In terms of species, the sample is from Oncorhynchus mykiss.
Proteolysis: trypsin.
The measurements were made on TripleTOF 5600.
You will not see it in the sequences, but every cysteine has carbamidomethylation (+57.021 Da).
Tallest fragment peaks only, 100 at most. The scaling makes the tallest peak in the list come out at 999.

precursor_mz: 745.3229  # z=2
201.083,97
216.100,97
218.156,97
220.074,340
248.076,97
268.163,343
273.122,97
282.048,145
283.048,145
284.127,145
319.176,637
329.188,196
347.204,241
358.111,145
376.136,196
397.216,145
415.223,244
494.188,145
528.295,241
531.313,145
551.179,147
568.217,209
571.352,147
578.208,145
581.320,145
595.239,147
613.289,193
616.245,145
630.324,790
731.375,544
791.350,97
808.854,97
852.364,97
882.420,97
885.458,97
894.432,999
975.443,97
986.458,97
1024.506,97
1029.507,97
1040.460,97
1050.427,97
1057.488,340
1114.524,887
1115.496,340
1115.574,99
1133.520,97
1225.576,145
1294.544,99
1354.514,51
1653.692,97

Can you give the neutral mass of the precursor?
1488.631 Da, from (m/z − 1.00728) × 2.

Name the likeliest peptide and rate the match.
CSQGYYTPVDGSR
Certainty: 99%
Not ruled out: none close

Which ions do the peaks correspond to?
216.100 internal SQ; 220.074 a2; 248.076 b2; 273.122 internal SQG; 319.176 y3; 358.111 b3-H2O; 376.136 b3; 578.208 b5-H2O; 613.289 y6-NH3; 630.324 y6; 731.375 y7; 894.432 y8; 1040.460 y9-NH3; 1057.488 y9; 1114.524 y10; 1225.576 y11-NH3

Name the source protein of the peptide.
Fibrillin 1 (FBN1, A0A8K9X9E6), residues 321 to 333.

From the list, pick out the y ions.
y3, y6, y7, y8, y9 and y10.

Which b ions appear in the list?
b2 and b3.

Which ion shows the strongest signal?
Identity of m/z 894.432: y8 - the last 8 residues (YTPVDGSR), charge 1+.